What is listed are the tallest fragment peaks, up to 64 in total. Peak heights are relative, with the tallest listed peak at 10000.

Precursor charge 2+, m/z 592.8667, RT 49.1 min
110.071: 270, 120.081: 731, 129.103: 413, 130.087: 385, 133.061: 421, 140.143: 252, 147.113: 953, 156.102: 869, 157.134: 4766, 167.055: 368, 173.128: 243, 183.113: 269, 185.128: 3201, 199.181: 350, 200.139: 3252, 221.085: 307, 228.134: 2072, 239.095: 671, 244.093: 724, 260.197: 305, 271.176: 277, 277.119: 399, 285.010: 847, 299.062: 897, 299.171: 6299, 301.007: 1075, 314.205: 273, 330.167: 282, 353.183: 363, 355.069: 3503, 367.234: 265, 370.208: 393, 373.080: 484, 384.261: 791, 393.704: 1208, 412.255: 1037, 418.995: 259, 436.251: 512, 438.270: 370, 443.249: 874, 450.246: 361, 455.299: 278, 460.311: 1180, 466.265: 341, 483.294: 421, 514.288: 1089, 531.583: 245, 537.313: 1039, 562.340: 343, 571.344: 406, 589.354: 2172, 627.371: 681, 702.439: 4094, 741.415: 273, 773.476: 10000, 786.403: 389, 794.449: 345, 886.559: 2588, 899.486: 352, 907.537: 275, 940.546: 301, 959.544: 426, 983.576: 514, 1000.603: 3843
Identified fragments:
y1-H2O 129.103
y1-NH3 130.087
y1 147.113
a2 157.134
b2 185.128
int. LN-CO 200.139
int. LN 228.134
y2 260.197
a3 271.176
b3 299.171
int. K(lac)I 314.205
int. EK(lac) 330.167
a4 384.261
b4 412.255
int. IEK(lac) 443.249
a5 455.299
y3 460.311
b5-NH3 466.265
b5 483.294
int. AIEK(lac) 514.288
y4-H2O 571.344
y4 589.354
y5 702.439
y6 773.476
y7 886.559
y8-NH3 983.576
y8 1000.603
Candidate peptides:
1) ALNIAIEK(lac)IK [fairly high]
Share of listed intensity explained: 71% | Bonds covered: 8 of 9 | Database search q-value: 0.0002 | From protein: Eukaryotic translation initiation factor 2 subunit 1 (LOC113211138, A0A6J1SWG5) | Position in protein: 246-255 | Neutral mass: 1183.719 Da | Stretches of unproven order: A1-L2

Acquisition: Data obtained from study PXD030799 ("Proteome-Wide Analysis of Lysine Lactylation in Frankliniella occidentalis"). This sample is of Frankliniella sp. BIOUG14947-G11 origin. The protease used was trypsin. Acquisition: HCD on Q Exactive HF.